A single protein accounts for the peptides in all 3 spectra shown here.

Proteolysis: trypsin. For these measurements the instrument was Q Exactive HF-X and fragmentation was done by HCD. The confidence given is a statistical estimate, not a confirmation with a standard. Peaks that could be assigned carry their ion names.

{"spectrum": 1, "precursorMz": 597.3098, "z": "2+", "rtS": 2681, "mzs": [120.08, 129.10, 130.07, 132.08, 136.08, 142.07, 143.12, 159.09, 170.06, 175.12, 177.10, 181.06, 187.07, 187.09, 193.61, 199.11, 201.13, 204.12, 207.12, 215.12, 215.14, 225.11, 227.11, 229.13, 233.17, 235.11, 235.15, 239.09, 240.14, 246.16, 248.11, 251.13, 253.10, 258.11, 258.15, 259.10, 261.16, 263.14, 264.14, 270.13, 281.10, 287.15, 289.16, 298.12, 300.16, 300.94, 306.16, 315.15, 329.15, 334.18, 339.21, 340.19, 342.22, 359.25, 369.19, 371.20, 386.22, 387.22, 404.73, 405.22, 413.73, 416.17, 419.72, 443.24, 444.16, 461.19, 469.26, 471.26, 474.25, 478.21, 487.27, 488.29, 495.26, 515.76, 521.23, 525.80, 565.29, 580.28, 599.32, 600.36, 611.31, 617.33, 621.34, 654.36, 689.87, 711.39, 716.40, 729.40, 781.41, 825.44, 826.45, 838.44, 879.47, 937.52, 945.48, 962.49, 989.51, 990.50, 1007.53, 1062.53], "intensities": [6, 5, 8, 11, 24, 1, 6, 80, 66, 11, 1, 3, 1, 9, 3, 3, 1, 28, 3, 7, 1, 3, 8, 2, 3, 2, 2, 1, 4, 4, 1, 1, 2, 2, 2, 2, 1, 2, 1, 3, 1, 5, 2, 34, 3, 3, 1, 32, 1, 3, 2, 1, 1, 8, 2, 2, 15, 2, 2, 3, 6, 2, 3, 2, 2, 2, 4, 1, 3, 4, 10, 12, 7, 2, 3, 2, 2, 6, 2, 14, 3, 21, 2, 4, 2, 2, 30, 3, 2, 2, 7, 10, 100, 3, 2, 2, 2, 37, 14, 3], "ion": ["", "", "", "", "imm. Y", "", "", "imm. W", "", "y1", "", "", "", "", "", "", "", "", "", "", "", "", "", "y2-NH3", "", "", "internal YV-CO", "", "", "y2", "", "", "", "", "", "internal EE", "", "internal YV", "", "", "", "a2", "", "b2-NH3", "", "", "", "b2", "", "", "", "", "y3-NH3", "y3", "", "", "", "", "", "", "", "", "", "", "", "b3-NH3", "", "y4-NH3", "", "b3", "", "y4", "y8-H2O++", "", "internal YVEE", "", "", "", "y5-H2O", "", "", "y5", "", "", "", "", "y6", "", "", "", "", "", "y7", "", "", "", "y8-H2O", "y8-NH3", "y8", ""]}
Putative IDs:
* WQYVEEIAR (0.99)

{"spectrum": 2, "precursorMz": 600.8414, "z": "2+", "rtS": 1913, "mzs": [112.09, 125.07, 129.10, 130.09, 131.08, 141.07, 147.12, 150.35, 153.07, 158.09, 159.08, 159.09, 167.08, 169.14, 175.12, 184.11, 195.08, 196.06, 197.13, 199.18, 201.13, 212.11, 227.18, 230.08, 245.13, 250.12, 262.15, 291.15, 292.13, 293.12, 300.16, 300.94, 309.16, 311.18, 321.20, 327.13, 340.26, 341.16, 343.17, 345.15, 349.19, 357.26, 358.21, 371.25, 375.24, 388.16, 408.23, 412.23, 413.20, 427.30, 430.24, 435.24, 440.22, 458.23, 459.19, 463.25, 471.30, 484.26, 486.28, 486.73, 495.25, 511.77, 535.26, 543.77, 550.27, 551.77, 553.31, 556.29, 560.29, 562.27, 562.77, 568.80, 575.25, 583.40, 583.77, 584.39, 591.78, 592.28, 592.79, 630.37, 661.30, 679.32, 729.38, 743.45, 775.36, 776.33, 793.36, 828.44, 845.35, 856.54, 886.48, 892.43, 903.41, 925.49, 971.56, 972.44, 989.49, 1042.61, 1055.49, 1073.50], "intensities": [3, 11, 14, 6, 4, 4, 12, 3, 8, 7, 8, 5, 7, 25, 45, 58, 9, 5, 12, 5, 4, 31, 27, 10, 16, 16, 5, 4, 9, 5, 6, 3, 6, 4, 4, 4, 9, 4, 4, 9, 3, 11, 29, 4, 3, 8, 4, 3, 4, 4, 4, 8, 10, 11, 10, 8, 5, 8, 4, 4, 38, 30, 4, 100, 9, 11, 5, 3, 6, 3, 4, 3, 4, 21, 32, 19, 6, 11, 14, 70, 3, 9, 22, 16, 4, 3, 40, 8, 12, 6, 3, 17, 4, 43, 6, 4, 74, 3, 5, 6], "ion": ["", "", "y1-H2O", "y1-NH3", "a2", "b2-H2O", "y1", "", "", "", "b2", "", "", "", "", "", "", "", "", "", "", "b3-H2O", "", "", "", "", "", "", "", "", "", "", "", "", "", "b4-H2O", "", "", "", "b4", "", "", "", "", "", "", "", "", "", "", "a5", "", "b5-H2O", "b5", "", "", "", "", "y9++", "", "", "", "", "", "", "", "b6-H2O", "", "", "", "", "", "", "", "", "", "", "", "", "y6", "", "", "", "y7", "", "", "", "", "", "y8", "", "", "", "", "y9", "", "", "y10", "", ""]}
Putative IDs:
* GTADLLPGNSKK (0.99)

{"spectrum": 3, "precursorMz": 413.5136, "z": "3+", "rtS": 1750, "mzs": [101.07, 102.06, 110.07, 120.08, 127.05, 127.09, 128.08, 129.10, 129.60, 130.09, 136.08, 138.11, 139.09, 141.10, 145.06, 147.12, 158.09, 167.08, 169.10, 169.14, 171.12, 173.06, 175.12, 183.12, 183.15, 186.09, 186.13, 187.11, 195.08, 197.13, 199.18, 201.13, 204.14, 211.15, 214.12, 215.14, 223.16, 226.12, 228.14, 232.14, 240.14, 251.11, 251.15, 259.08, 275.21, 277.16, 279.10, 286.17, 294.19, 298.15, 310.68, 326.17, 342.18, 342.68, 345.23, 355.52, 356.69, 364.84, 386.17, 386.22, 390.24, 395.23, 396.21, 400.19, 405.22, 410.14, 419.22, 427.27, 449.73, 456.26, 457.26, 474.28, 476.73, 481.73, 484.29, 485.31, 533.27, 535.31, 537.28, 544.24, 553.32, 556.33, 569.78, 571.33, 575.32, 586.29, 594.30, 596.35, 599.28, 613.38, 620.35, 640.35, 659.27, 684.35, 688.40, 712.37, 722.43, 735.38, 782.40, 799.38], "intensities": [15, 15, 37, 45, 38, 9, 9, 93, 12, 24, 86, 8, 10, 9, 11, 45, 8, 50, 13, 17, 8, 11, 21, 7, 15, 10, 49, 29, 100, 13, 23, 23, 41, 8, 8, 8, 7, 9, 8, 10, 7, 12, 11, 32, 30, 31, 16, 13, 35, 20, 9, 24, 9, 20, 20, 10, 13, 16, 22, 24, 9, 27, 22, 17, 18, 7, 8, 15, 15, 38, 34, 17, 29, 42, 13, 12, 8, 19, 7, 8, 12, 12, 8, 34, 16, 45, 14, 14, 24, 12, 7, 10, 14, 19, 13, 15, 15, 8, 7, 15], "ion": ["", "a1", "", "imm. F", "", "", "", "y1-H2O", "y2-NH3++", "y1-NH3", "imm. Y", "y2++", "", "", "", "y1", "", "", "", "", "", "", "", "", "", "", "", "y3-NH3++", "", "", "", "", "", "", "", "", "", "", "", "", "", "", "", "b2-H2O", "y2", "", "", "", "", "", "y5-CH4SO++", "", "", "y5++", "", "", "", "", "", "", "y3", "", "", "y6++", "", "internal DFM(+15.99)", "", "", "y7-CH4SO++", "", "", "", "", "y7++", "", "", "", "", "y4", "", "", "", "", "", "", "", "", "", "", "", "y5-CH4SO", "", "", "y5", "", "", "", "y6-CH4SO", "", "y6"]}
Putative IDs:
* EM(+15.99)YDFM(+15.99)DKK (0.99)

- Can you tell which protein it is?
  Histidine--tRNA ligase (hisS, A0AAW8RCM8, Carnobacterium divergens).

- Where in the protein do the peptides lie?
  GTADLLPGNSKK (8-19), WQYVEEIAR (20-28), EMYDFMDKK (64-72).

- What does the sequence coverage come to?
  In residues: 30 of 440, or 7%.